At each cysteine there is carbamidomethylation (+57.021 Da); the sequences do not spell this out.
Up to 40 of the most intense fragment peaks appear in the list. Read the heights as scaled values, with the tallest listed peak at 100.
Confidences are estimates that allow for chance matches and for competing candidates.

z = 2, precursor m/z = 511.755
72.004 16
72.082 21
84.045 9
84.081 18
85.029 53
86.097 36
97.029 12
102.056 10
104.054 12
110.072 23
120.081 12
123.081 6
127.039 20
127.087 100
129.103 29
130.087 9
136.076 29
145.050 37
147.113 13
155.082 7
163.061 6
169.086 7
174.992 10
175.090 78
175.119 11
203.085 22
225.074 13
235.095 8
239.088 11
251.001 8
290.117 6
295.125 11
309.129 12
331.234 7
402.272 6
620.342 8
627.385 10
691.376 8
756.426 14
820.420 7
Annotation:
147.113  y1+
331.234  y3+
402.272  y4+
620.342  y6+
691.376  y7+
820.420  y8+
203.085  b2+
129.103  y1-H2O+
130.087  y1-NH3+
627.385  y7-CH4SO+
756.426  y8-CH4SO+
175.090  a2+
290.117  int. AAM[+15.9949]
84.045  E-H2O immonium
84.081  K-NH3 immonium
86.097  L/I immonium
102.056  E immonium
104.054  M immonium
Peptide: AMEAAM[+15.9949]AALK
Match confidence: 99%
PTMs: oxidation on M6; Intensity explained: 41%; Protein match: Putative Tol-Pal system protein YbgF (Modular protein) (NITMOv2_3694, A0A0K2GGL8); Taxon: Nitrospira moscoviensis

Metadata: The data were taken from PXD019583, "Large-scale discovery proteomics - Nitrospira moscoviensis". The analysed material came from Nitrospira moscoviensis. Deep discovery proteomics of the nitrite-oxidizing bacterium Nitrospira moscoviensis grown on nitrite in a membrane bioreactor, to confirm expression of a genome-scale metabolic model. A soluble/whole-cell protein digest was split into 8 high pH reversed-phase fractions, and a membrane protein fraction was digested with five protease schemes; each was injected in duplicate. Conditions of this sample: strain: M-1; genome: NZ_CP011801.1; material: cells; medium: NOB mineral salts medium with nitrite; setting: membrane bioreactor, steady state; extract: membrane protein fraction (DDM solubilised). Proteins were digested with trypsin. Analysis was carried out on Q Exactive.